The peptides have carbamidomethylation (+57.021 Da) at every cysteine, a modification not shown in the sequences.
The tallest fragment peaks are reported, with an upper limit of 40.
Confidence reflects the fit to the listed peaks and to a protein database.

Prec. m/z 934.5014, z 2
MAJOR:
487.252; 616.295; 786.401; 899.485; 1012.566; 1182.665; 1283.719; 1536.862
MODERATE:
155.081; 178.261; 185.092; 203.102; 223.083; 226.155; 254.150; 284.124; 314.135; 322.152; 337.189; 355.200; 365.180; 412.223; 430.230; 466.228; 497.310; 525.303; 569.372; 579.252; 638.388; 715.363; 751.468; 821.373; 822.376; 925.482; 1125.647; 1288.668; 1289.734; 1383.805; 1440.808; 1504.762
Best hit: TTEPGVTGLILAVEGPAS(fo)K
Assignment confidence: highly likely
Other candidates: nothing close
Formula: C82H138N20O29
Precursor error: -3.0 ppm
Intensity explained: 79%
Cleavages seen: 12 of 18
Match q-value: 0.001
Species: Mus musculus
Observed mass: 1866.988 Da
Ion assignments: int. PG at 155.081 | b2-H2O at 185.092 | b2 at 203.102 | int. PGV at 254.150 | int. EPG at 284.124 | b3-H2O at 314.135 | int. PGVT at 355.200 | y4-H2O at 412.223 | y4 at 430.230 | y5 at 487.252 | int. PGVTGL at 525.303 | y6 at 616.295 | y7 at 715.363 | y8 at 786.401 | y9 at 899.485 | y10 at 1012.566 | y11 at 1125.647 | y12 at 1182.665 | y13 at 1283.719 | y16 at 1536.862

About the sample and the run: Sample source (organism): Mus musculus. Digest: trypsin. The data come from Orbitrap Fusion Lumos. Fragment m/z values are singly charged equivalents where a charge could be assigned, and as recorded otherwise.